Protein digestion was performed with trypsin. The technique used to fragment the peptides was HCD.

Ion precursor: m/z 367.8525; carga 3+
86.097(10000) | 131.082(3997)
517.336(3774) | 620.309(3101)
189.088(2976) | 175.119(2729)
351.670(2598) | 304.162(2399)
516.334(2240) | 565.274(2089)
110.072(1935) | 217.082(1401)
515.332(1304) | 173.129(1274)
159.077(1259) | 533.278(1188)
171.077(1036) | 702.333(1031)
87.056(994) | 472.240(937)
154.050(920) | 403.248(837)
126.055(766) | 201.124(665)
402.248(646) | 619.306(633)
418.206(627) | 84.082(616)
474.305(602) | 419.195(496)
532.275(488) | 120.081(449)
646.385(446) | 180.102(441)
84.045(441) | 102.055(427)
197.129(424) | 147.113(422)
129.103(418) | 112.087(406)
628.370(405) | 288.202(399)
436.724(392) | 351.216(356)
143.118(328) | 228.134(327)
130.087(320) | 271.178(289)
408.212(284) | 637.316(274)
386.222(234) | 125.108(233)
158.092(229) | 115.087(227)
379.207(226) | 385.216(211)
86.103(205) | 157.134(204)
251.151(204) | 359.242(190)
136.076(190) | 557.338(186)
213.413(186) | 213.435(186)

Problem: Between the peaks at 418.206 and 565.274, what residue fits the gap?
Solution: A residue mass of 147.068, that of phenylalanine (F), matches the observed gap of 147.068.

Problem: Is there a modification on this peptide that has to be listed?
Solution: The answer is no.

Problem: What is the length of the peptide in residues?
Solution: A total of 10 residues.

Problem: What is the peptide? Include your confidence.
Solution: SAAGLHFQDR
Confidence in the match: 0.99

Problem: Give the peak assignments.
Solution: imm Q-NH3 84.045 | imm L/I 86.097 | imm H 110.072 | imm R-NH3 112.087 | imm F 120.081 | a2 131.082 | y1-NH3 158.092 | b2 159.077 | y1 175.119 | internal-LH 251.151 | y5(2+) 351.670 | internal-AGLH 379.207 | y6(2+) 408.212 | y3 418.206 | y7(2+) 436.724 | y8(2+) 472.240 | y4 565.274 | y5 702.333

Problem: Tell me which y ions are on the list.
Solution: y1, y3, y4, y5, y6, y7 and y8.